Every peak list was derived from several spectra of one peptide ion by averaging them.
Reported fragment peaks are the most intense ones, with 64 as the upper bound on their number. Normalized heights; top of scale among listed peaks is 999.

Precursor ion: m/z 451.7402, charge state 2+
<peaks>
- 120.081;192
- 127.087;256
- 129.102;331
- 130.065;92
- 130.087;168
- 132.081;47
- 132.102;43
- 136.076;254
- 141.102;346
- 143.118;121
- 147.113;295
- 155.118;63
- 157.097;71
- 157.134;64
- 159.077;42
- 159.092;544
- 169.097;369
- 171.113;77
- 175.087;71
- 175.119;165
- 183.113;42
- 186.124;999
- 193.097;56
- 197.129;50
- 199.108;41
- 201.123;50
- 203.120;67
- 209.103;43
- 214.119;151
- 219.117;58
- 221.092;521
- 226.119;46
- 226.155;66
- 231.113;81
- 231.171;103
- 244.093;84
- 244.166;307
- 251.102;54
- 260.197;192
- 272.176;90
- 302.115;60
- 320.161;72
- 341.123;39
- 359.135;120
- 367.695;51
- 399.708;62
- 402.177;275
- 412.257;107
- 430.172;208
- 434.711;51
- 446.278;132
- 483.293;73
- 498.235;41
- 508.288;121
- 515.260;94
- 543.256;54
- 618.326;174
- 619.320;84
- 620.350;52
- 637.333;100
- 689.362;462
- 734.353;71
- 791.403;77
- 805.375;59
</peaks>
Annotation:
y1 +K	147.11
y2 +I	260.20
y3 +W	446.28
y5 +GD	618.33
y6 +A	689.36
b2 +NV	214.12
y1-H2O	129.10
y1-NH3	130.09
a2	186.12
internal AGD	244.09
internal GDW	359.14
internal AGDW	430.17
imm. W	159.09
y5 iso1	619.32
Call: NVAGDWIK (99%)
PTMs: none | Bond coverage: 5 of 7

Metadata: Material from Escherichia coli was analysed. Peptide fragmentation: HCD.